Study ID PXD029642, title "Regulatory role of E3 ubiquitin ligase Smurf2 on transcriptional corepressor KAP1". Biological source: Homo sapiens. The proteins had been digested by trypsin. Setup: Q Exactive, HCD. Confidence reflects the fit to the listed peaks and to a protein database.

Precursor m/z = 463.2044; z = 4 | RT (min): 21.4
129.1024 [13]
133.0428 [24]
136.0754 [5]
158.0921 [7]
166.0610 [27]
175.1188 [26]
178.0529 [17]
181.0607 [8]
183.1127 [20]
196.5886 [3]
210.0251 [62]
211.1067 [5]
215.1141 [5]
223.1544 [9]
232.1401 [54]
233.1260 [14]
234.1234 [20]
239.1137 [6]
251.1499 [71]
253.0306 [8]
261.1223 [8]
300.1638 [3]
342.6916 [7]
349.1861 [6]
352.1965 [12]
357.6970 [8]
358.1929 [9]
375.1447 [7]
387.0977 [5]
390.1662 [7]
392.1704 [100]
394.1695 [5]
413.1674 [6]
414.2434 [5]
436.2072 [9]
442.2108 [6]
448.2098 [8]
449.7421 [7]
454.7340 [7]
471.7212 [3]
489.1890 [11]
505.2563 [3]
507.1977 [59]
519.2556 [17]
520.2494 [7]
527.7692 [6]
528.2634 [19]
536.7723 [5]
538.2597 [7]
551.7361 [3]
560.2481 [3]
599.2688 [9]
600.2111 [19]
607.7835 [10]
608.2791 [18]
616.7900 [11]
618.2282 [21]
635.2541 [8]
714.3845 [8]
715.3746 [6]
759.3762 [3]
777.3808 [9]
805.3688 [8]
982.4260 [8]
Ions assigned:
392.1704 → y3
251.1499 → b2
507.1977 → y4
232.1401 → y2
175.1188 → y1
133.0428 → imm(C(cam))
618.2282 → y5-NH3
528.2634 → b9(2+)
608.2791 → b10(2+)
519.2556 → b9-H2O(2+)
233.1260 → int. PY-CO
352.1965 → b3
489.1890 → y4-H2O
599.2688 → b10-H2O(2+)
223.1544 → a2
261.1223 → int. PY
635.2541 → y5
158.0921 → y1-NH3
538.2597 → b5
375.1447 → y3-NH3
390.1662 → int. PYE
454.7340 → b8-H2O(2+)
520.2494 → b5-H2O
239.1137 → int. HT
136.0754 → imm(Y)
215.1141 → y2-NH3
196.5886 → y3(2+)
Suggested sequence: IHTGEKPYEC(+57.02)QDC(+57.02)GR
Confidence in the match: 99%
Explained intensity: 59% | Backbone bonds with an ion: 9 of 14 | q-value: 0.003 | Source protein: Zinc finger protein 8 (ZNF8, P17098) | Organism: Homo sapiens | Precursor neutral mass: 1848.788 Da | Residues the ladder does not order: I1-H2, G4-E5, K6-E9